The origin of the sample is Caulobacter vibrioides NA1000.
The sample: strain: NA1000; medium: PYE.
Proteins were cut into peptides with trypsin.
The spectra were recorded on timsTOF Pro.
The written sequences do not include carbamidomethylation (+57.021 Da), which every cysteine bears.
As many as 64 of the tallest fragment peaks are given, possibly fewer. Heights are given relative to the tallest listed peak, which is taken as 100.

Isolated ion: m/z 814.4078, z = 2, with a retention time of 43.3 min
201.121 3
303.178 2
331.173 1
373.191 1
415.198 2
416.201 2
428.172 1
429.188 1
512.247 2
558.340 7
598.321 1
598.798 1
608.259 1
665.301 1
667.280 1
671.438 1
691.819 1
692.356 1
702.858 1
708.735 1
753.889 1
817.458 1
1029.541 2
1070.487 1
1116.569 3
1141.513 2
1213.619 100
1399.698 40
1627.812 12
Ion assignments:
- a2, 201.121
- y2, 303.178
- b3, 415.198
- b4, 512.247
- y5, 558.340
- y11-NH3++, 598.798
- y9, 1029.541
- b9, 1070.487
- y10, 1116.569
- b10, 1141.513
- y11, 1213.619
- y12, 1399.698
- p, 1627.812
Best candidate: DIWPSNEDIAALQR 99%
Mods: none; Elemental formula: C71H110N20O24; Theoretical neutral mass: 1626.8002 Da; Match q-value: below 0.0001; Protein match: Aconitate hydratase (acnA, A0A0H3CE29); Order not shown by the fragments: D1-I2, N6-I9, A11-L12, Q13-R14